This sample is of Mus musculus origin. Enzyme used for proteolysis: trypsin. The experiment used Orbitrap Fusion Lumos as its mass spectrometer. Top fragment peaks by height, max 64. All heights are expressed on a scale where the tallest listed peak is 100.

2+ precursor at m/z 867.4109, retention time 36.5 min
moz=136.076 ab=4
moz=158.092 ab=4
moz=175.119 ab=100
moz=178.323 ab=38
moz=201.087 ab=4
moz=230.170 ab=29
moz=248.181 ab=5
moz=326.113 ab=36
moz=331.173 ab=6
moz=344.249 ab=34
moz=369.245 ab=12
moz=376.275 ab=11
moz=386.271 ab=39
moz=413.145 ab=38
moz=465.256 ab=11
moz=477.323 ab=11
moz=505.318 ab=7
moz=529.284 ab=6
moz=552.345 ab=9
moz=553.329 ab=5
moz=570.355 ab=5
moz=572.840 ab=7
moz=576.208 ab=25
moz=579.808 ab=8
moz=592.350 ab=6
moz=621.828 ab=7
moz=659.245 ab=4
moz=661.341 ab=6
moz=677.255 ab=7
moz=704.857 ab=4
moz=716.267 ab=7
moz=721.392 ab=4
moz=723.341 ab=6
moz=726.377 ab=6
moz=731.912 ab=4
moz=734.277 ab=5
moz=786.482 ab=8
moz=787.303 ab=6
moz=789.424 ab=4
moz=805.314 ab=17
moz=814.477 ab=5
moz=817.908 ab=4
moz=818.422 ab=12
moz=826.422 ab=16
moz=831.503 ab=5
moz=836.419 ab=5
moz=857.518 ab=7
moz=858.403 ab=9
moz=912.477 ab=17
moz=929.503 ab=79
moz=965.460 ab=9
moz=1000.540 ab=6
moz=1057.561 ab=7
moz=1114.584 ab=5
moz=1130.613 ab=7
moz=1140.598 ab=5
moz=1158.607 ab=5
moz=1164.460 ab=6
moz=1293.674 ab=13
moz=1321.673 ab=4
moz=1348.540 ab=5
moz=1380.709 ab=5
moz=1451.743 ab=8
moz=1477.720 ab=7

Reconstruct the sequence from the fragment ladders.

Since the precursor at m/z 867.4109 has charge 2+, its neutral mass is 1732.807 Da.

Reading from the C-terminal end, the y series starts at water plus a proton (19.018):
y1 175.119: +156.101 = R
y2 326.113: +150.994 = C(+47.98)
y3 413.145: +87.032 = S
y4 576.208: +163.063 = Y
y5 677.255: +101.047 = T
y6 734.277: +57.022 = G
y7 805.314: +71.037 = A
y ion 1164.460: +359.146 = residues not identified by this step
y ion 1348.540: +184.080 = a gap that fits P + S (order open)
Delta (MH+ - last y): 385.27 = R with the terminal +229.16

b ladder as read from the N-terminus, with a proton (1.007) as the base:
b1 386.271: +385.264 = R with the terminal +229.16
b3 570.355: +184.084 = a gap that fits P + S (order open)
b5 814.477: +244.122 = a gap that fits F + P, or L/I + M (order open)
b6 929.503: +115.026 = D
b7 1000.540: +71.037 = A
b8 1057.561: +57.021 = G
b9 1158.607: +101.046 = T
b10 1321.673: +163.066 = Y
Last b ion to MH+ minus water: 394.13 = residues not identified by this step

Combined: (+229.16)-R[184.084 Da][244.122 Da]DAGTYSC(+47.98)R. These steps give only the mass of each gap.

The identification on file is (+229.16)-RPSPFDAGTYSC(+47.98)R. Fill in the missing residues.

The gap of 184.084 is PS, calculated 184.085.
The gap of 244.122 is PF, calculated 244.121.
Its calculated mass is 1732.804 Da, and the precursor gives 1732.807.

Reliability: 90%
Labelled peaks: y1 175.12; y2 326.11; y3 413.15; y4 576.21; y5 677.26; y6 734.28; y7 805.31; y10 1164.46; y12 1348.54; b1 386.27; b3 570.36; b5 814.48; b6 929.50; b6^2 465.26; b7 1000.54; b8 1057.56; b8^2 529.28; b9 1158.61; b9^2 579.81; b10 1321.67; b10^2 661.34; b11^2 704.86; y1-NH3 158.09; y5-H2O 659.25; y6-H2O 716.27; y7-H2O 787.30; b3-H2O 552.35; b3-NH3 553.33; b6-NH3 912.48; b9-H2O 1140.60; a5 786.48; a9 1130.61; a10 1293.67; precursor-H2O^2 858.40; Imm-Y 136.08; intact tag 230.17